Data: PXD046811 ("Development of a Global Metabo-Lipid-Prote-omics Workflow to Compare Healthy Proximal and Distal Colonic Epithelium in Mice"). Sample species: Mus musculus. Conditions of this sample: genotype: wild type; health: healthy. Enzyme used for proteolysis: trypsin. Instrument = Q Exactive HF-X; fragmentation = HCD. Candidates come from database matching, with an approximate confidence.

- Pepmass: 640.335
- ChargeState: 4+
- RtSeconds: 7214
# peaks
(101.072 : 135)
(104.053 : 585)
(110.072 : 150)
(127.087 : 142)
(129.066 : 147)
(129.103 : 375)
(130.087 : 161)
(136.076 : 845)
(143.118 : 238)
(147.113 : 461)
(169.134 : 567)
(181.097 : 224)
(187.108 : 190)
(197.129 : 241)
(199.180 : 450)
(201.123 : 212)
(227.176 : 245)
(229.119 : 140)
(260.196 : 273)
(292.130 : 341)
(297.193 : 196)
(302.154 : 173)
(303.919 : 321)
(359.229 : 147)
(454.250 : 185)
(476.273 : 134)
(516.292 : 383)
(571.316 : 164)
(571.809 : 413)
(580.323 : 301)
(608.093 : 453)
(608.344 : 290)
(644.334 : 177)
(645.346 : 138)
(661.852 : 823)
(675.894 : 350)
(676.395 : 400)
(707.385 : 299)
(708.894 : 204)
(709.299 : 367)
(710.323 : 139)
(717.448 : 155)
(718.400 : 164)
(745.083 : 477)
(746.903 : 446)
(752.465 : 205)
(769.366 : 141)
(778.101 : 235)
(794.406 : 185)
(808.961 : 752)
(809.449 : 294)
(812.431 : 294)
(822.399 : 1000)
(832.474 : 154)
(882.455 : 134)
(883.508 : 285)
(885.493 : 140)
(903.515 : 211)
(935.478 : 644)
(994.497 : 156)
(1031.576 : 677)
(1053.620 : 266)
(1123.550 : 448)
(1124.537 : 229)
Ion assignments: immonium Q at 101.072, immonium M at 104.053, immonium H at 110.072, internal GA at 129.066, y1-H2O at 129.103, y1-NH3 at 130.087, immonium Y at 136.076, y1 at 147.113, internal LI-CO at 199.180, a2 at 201.123, internal LI at 227.176, b2 at 229.119, y2 at 260.196, internal YQ at 292.130, internal IMG at 302.154, y6²⁺ at 359.229, y4 at 476.273, y10²⁺ at 516.292, y11-H2O²⁺ at 571.316, y11-NH3²⁺ at 571.809, y11²⁺ at 580.323, y12²⁺ at 661.852, y6 at 717.448, y13²⁺ at 718.400, y14²⁺ at 746.903, a7 at 794.406, y15²⁺ at 812.431, b7 at 822.399, y7 at 832.474, y8-H2O at 885.493, y8 at 903.515, b8 at 935.478, y10 at 1031.576, b10 at 1123.550
Candidate peptides:
1. IDLDHDLIMGIYQGAADLKSELK: 0.99
Mods: none
Chemical formula: C113H184N28O37S
Share of listed intensity explained: 58%
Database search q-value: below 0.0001
From protein: E3 ubiquitin/ISG15 ligase TRIM25 (Trim25, Q61510)
Organism: Mus musculus